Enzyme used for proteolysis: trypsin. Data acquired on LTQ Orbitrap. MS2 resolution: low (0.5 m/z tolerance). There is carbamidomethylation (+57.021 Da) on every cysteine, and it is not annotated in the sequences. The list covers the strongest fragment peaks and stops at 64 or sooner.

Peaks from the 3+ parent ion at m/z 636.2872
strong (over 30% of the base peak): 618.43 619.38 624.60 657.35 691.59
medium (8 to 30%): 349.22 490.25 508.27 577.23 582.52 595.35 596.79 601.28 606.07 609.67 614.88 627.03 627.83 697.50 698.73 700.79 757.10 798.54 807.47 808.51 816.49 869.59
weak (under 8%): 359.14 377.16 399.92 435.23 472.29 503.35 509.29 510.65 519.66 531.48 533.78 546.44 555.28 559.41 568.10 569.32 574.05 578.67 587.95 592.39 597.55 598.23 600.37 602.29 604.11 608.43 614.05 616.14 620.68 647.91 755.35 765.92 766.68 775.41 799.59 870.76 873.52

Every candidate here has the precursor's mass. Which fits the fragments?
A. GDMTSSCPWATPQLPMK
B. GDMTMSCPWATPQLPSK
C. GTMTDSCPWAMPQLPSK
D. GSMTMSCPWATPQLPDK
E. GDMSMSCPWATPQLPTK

Choose D, GSMTMSCPWATPQLPDK. Matches among the b and y ions: 1 for A, 0 for B, 1 for C, 17 for D and 2 for E.

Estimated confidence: 99%
Peak assignments:
  349.22 a4 or y6++
  377.16 b4
  472.29 y4
  490.25 b5-H2O
  508.27 b5
  509.29 b5 M+1
  577.23 y10++ or b6-H2O
  595.35 b6
  596.79 b11-H2O++
  600.37 y5
  606.07 b11++
  691.59 y12-H2O++
  697.50 y6
  700.79 y12++
  755.35 b7
  757.10 y13-H2O++
  798.54 y7
  799.59 y7 M+1
  807.47 y14-H2O++
  816.49 y14++
  869.59 y8
  870.76 y8 M+1